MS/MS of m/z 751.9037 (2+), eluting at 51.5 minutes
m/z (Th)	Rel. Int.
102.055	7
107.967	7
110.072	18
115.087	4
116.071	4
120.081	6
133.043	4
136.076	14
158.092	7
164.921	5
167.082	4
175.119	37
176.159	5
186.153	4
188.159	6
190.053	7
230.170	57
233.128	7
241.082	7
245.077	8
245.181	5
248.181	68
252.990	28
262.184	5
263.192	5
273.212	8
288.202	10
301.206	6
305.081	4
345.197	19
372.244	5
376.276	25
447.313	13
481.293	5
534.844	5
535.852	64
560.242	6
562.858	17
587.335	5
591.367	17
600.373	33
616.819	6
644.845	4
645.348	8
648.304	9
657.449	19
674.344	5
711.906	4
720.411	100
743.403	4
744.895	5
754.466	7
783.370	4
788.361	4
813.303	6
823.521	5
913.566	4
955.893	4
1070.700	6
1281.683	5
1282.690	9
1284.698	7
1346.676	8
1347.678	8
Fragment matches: 175.119 -> y(1) +R | 288.202 -> y(2) +L | 674.344 -> y(6) | 301.206 -> b(1) +[+229.1629]-A | 372.244 -> b(2) +A | 587.335 -> b(4) +SQ | 158.092 -> y(1)-NH3 | 273.212 -> a(1) | 102.055 -> imm(E) | 230.170 -> cleaved tag
Best candidate: [+229.1629]-AASQLEAGEELR (0.90)
Mods: a TMT 6/10/11-plex tag on the N-terminus; Theoretical neutral mass: 1501.7939 Da; Matched intensity: 18%; Protein: Inositol 1,4,5-triphosphate receptor associated 2 (Irag2, Q60664); Residues: 141-152; Protein's organism: Mus musculus; Order not fixed by the main ion series: S3-Q4, L5-E6, A7-E10

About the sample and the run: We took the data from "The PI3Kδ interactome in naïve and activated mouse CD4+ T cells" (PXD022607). organism=Mus musculus. Recorded for this sample: material: CD4+ T cell blasts; extract: streptavidin affinity purification; mixed: p110δ-AviTag vs control pull-down, unstimulated vs TCR-stimulated. Proteins were cut into peptides with trypsin. Measured on Q Exactive Plus (HCD).